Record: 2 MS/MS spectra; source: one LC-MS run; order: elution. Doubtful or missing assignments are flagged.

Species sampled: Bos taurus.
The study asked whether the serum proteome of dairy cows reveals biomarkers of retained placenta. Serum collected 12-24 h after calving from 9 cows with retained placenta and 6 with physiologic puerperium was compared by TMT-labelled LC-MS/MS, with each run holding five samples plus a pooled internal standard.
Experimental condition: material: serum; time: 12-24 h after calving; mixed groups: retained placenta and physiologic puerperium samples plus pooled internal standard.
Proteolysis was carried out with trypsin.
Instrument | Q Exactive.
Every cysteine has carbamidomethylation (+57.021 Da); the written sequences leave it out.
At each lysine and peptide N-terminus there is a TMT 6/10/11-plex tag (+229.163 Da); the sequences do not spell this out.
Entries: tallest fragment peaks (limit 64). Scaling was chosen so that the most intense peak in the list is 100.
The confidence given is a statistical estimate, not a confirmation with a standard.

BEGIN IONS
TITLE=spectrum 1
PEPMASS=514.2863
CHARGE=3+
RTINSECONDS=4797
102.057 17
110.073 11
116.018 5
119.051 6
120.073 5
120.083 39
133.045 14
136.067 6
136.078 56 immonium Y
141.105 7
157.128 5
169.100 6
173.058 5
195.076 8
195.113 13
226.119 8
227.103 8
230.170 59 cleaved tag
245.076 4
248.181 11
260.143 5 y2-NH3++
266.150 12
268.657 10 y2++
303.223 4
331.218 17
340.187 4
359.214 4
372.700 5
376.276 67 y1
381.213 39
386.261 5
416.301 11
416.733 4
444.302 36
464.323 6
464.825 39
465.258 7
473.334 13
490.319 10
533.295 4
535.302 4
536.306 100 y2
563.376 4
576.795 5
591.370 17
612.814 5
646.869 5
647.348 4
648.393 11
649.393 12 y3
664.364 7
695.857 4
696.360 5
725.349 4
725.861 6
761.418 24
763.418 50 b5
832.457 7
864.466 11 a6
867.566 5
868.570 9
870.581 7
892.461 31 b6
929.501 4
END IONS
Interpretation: YEAAVELCK
Posterior probability: 55%

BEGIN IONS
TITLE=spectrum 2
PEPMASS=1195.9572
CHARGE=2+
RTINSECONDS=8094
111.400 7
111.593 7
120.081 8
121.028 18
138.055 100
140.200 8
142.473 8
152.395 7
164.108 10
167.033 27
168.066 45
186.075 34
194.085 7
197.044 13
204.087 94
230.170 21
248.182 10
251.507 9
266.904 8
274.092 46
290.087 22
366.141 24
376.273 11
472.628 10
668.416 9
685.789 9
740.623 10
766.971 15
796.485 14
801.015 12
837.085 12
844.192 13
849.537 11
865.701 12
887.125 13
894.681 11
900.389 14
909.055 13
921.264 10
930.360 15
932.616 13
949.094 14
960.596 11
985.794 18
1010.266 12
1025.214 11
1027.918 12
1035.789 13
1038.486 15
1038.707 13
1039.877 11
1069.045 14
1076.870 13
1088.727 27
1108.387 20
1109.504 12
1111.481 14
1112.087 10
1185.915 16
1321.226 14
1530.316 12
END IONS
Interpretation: no confident match